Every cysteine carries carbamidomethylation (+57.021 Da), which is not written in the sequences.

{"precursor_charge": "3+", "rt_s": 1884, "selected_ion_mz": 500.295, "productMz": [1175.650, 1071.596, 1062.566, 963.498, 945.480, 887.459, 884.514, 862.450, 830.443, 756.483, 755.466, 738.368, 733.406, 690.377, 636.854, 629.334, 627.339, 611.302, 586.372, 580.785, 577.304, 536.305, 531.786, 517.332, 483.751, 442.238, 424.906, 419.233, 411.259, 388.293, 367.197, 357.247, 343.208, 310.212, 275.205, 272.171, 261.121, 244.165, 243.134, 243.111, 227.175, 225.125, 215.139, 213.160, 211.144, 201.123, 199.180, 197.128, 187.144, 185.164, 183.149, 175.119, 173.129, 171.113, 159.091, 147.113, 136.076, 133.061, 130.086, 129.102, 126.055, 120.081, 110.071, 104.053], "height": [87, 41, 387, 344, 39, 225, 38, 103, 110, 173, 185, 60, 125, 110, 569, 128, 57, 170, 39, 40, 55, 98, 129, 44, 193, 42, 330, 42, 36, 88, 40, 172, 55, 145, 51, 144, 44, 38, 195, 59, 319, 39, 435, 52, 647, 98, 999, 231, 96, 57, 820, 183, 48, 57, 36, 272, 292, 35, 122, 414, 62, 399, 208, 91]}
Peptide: IIPLVTESEEIKK
Reliability: 0.99
Modified residues: none
Formula: C68H119N15O22
Explained intensity: 42%
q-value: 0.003
Measured neutral mass: 1497.863 Da
Residues the ladder does not order: S8-E9
What each peak is: y1-H2O (129.102), y1-NH3 (130.086), y1 (147.113), a2 (199.180), b2 (227.175), y2 (275.205), PLV internal (310.212), y3 (388.293), PLVT internal (411.259), y11(3+) (424.906), y4 (517.332), y9(2+) (531.786), y11(2+) (636.854), y6 (733.406), y7 (862.450), y8-H2O (945.480), y8 (963.498), y9 (1062.566), y10 (1175.650)

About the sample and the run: Sample details: material: salivary glands (mature females); extract: soluble protein, trypsin digest. The proteins were cleaved with trypsin. The peptides were measured on Q Exactive Plus.